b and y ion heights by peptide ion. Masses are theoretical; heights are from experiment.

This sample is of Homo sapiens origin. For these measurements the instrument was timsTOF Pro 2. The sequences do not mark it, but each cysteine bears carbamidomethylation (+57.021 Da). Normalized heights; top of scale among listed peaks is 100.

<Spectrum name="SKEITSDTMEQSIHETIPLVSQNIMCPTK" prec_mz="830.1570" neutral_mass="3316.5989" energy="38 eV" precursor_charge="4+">
<mz>345.213 375.188 458.261 496.239 505.244 539.755 636.284 694.357 749.368 761.368 858.891 863.411 965.957 991.470 993.456 1071.025 1078.502 1120.559 1387.707</mz>
<intensity>53.5 56.9 50.9 60.4 52.1 59.9 44.0 100.0 45.7 47.9 68.6 15.5 31.0 44.4 71.5 56.9 44.4 36.6 34.5</intensity>
<ann>"y3" "y6^2+" "b4" "y8^2+" "y4" "y9^2+" "y5" "y12^2+" "y6" "b7" "b15^2+" "y7" "b17^2+" "y8" "b9" "b19^2+" "y9" "b20^2+" "y12"</ann>
</Spectrum>

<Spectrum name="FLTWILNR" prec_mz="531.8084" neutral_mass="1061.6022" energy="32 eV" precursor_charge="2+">
<mz>261.160 289.162 402.246 515.330 701.409 802.457 915.541</mz>
<intensity>39.2 56.4 19.6 100.0 41.2 75.3 29.7</intensity>
<ann>"b2" "y2" "y3" "y4" "y5" "y6" "y7"</ann>
</Spectrum>

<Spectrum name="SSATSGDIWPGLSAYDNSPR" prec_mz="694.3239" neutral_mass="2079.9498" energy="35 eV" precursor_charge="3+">
<mz>434.188 473.247 588.274 588.786 606.237 681.826 719.321 751.337 822.374 905.400 909.406 918.432 1002.453 1022.490 1059.474 1079.512 1176.564 1330.627 1362.644</mz>
<intensity>67.3 70.4 61.3 61.8 77.9 61.8 50.2 97.5 100.0 51.3 60.8 79.9 33.2 74.9 76.4 54.8 55.8 48.8 10.6</intensity>
<ann>"b5" "y4" "y5" "y11^2+" "b7" "y12^2+" "b8" "y6" "y7" "b9" "y8" "y17^2+" "b10" "y9" "b11" "y10" "y11" "b14" "y12"</ann>
</Spectrum>

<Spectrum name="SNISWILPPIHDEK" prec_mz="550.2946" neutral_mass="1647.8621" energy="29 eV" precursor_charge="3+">
<mz>315.166 418.219 528.241 588.278 641.325 701.362 738.378 835.431 948.515 1061.599</mz>
<intensity>72.3 100.0 50.0 67.9 63.4 37.9 33.9 60.3 18.3 44.2</intensity>
<ann>"b3" "y7^2+" "y4" "b5" "y5" "b6" "y6" "y7" "y8" "y9"</ann>
</Spectrum>

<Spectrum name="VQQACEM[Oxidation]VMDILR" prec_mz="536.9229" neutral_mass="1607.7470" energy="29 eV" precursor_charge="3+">
<mz>324.181 356.193 401.287 427.230 447.233 516.314 587.261 647.354 691.317 716.303 746.423 863.339 893.458 962.407 1022.501</mz>
<intensity>82.6 75.0 47.8 100.0 75.0 56.7 60.7 52.7 91.9 21.9 63.8 32.6 42.0 42.8 43.8</intensity>
<ann>"y5^2+" "b3" "y3" "b4" "y7^2+" "y4" "b5" "y5" "y11^2+" "b6" "y6" "b7" "y7" "b8" "y8"</ann>
</Spectrum>

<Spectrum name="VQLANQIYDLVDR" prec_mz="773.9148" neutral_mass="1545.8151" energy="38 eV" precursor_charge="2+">
<mz>228.134 290.146 341.218 502.298 617.325 654.357 780.389 893.473 1021.531 1045.531 1135.574 1206.611 1319.695</mz>
<intensity>41.2 39.7 16.1 38.8 20.0 100.0 44.6 28.8 32.4 24.2 25.8 28.8 23.6</intensity>
<ann>"b2" "y2" "b3" "y4" "y5" "b6" "y6" "y7" "y8" "b9" "y9" "y10" "y11"</ann>
</Spectrum>

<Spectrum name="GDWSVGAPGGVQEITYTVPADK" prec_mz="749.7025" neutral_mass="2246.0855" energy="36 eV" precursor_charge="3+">
<mz>430.230 446.167 529.298 602.257 630.346 632.825 673.294 682.359 787.907 793.409 851.936 884.390 894.457</mz>
<intensity>80.6 25.7 62.3 36.6 86.9 73.8 67.5 61.8 95.8 50.8 72.3 22.0 100.0</intensity>
<ann>"y4" "b4" "y5" "b6" "y6" "y11^2+" "b7" "y12^2+" "y15^2+" "y7" "y17^2+" "b10" "y8"</ann>
</Spectrum>

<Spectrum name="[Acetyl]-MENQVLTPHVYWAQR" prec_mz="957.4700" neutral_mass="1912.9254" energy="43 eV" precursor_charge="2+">
<mz>417.144 545.202 560.294 644.271 723.357 757.355 822.426 858.403 959.485 1056.537 1092.514 1157.585 1270.669</mz>
<intensity>35.8 87.4 60.3 88.7 89.4 74.9 46.4 72.2 92.0 84.8 88.1 100.0 87.4</intensity>
<ann>"b3" "b4" "y4" "b5" "y5" "b6" "y6" "b7" "y7" "y8" "b9" "y9" "y10"</ann>
</Spectrum>